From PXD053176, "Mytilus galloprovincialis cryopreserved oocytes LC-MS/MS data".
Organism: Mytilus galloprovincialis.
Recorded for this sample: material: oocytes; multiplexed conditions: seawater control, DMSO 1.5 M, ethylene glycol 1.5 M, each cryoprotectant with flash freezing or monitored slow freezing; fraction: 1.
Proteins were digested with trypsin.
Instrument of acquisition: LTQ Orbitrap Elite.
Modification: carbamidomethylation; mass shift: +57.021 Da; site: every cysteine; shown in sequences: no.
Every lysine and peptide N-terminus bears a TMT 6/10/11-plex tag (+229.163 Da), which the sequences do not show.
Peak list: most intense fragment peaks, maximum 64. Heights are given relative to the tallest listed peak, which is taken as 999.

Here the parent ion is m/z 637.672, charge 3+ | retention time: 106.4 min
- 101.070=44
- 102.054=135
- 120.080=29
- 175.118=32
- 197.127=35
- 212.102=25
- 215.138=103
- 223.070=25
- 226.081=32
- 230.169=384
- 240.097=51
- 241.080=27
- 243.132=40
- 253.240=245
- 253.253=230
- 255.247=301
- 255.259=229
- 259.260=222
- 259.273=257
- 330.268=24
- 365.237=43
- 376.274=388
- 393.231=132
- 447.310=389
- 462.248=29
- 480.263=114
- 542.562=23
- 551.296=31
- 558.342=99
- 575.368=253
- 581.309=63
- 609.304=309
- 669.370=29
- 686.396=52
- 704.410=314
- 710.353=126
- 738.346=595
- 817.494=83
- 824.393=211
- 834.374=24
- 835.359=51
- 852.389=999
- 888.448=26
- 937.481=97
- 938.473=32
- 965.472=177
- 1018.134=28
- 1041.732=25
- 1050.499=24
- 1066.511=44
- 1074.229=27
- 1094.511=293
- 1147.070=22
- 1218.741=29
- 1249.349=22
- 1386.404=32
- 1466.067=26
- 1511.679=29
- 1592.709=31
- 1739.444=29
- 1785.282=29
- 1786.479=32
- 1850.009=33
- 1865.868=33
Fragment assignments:
y(1)+ +K 376.274
y(2)+ +A 447.310
y(3)+ +Q 575.368
y(4)+ +E 704.410
y(5)+ +I 817.494
b(1)+ +Y 393.231
b(2)+ +S 480.263
b(3)+ +E 609.304
b(4)+ +E 738.346
b(5)+ +N 852.389
b(6)+ +L 965.472
b(7)+ +E 1094.511
y(3)-NH3+ 558.342
y(4)-H2O+ 686.396
b(2)-H2O+ 462.248
b(5)-H2O+ 834.374
b(5)-NH3+ 835.359
a(1)+ 365.237
a(3)+ 581.309
a(4)+ 710.353
a(5)+ 824.393
a(6)+ 937.481
int(LE-CO) 215.138
int(LE) 243.132
Q immonium 101.070
E immonium 102.054
whole tag 230.169
Peptide candidates:
1. YSEENLEIEQAK (confidence 99%)
Modified residues: only the fixed ones
Molecular formula: C78[13C]8H137N17[15N]2O29
Monoisotopic mass: 1910.0039 Da
Matched intensity: 70%
Backbone bonds with an ion: 11 of 11
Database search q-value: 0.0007
Protein: endopeptidase La (MGAL_10B003575, A0A8B6GU80)
Location: 24-35
Measured neutral mass: 1909.994 Da